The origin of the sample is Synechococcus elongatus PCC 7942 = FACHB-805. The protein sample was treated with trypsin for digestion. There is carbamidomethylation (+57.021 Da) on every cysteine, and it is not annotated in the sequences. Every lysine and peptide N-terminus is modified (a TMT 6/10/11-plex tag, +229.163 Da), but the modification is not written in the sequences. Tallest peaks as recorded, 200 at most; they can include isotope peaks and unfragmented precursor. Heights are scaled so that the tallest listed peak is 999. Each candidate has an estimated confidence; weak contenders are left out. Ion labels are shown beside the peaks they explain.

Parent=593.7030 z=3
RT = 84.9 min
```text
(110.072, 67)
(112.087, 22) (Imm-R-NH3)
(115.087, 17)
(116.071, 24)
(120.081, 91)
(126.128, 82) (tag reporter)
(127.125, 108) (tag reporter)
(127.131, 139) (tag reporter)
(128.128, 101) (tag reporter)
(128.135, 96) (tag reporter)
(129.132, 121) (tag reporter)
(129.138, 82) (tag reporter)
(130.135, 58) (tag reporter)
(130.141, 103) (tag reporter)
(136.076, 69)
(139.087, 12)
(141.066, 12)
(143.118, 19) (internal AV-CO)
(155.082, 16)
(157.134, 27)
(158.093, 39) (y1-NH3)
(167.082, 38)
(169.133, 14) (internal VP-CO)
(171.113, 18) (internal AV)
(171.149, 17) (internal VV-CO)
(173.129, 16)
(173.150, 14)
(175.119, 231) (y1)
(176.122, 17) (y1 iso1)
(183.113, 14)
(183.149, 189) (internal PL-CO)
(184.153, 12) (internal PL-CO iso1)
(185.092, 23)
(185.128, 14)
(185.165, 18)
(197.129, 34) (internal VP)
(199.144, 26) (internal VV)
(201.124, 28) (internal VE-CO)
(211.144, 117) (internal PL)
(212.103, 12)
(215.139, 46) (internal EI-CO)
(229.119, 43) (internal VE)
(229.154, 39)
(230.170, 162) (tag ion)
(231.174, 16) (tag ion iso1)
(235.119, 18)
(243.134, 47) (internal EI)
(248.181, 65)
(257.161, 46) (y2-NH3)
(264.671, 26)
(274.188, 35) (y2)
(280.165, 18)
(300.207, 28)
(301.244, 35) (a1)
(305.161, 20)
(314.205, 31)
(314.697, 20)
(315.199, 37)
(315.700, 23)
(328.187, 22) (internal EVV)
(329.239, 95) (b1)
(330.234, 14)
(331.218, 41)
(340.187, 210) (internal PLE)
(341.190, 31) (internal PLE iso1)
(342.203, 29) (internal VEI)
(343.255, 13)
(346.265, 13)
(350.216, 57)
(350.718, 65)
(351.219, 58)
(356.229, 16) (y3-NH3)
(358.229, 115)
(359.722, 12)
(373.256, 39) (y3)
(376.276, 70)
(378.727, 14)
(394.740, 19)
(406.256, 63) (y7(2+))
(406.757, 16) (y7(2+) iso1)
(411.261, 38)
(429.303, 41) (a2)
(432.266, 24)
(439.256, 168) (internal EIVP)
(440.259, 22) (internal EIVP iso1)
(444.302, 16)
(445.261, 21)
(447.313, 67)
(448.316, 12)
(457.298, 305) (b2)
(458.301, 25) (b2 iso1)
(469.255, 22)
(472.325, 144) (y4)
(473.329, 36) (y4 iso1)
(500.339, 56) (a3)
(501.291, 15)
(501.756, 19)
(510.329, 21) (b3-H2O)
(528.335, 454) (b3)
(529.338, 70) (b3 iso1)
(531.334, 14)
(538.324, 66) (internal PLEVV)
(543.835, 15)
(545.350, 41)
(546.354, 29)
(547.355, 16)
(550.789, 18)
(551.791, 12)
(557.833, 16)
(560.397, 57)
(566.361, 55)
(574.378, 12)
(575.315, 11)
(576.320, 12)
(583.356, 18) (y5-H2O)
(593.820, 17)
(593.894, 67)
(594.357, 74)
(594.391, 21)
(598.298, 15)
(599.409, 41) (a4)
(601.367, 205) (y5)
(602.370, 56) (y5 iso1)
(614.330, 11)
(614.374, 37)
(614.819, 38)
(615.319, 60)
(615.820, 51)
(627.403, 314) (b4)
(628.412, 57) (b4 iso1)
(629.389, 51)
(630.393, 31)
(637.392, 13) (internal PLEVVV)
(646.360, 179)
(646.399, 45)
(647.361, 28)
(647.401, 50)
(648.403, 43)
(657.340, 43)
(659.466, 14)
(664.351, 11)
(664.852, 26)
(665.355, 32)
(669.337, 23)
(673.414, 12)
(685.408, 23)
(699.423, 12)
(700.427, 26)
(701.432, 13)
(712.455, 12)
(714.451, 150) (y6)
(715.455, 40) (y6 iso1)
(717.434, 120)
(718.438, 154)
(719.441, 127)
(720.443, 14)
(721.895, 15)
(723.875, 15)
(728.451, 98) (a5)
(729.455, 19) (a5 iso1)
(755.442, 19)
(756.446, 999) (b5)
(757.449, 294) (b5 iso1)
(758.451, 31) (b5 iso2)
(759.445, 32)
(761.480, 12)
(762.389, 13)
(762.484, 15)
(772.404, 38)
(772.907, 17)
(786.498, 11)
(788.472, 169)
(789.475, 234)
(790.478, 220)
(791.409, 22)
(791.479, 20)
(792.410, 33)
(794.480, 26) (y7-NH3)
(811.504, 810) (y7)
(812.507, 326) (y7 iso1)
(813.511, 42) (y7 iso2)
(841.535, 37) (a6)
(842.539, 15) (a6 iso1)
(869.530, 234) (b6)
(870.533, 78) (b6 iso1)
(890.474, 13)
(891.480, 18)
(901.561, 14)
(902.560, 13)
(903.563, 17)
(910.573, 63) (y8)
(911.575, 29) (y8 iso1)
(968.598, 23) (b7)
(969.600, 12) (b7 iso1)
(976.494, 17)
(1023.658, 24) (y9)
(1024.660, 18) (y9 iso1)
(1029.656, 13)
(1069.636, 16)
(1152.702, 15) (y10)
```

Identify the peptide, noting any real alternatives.
VQAVEIVPLEVVVR
Certainty: confident, 99%
Probably co-isolated: TLSDLAPHRLEEIAEFFR, charge 4, m/z 594.08; its peaks: b2 (444.30), y3 (469.26), b3 (531.33), y4 (598.30), b4 (646.36), y5 (669.34), b5 (759.45)